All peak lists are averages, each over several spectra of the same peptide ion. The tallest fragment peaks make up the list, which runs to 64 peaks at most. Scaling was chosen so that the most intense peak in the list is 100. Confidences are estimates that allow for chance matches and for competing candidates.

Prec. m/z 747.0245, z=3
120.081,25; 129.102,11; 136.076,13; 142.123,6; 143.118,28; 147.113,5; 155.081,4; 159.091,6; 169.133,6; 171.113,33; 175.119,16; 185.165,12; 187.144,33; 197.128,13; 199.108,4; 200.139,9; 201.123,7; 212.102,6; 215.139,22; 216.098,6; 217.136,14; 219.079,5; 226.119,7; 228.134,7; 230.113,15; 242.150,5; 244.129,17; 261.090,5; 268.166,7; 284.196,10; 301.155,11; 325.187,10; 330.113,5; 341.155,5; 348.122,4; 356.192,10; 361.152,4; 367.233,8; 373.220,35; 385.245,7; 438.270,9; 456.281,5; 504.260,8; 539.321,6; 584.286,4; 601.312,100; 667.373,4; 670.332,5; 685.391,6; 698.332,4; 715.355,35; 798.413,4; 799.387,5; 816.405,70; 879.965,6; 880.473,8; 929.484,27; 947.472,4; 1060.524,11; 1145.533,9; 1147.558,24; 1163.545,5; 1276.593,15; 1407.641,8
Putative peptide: AVITATQM(+15.99)MESMITNPMPTR, probability 0.70; alternatively AVITATQMM(+15.99)ESMITNPMPTR, probability 0.30
Assignments, taking the likeliest candidate: 175.12 y1+, 373.22 y3+, 504.26 y4+, 601.31 y5+, 715.36 y6+, 816.41 y7+, 929.48 y8+, 1060.52 y9+, 1147.56 y10+, 1276.59 y11+, 1407.64 y12+, 171.11 b2+, 284.20 b3+, 385.25 b4+, 456.28 b5+, 685.39 b7+, 356.19 y3-NH3+, 584.29 y5-NH3+, 698.33 y6-NH3+, 367.23 b4-H2O+, 438.27 b5-H2O+, 539.32 b6-H2O+, 667.37 b7-H2O+, 143.12 a2+, 187.14 internal IT-CO, 197.13 internal IT-H2O, 199.11 internal PT, 212.10 internal NP, 215.14 internal IT, 216.10 internal TN, 219.08 internal SM, 230.11 internal TQ, 261.09 internal ME, 301.16 internal ATQ, 330.11 internal MES-H2O, 348.12 internal MES

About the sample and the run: Sample from Escherichia coli. Fragment ions were generated by HCD.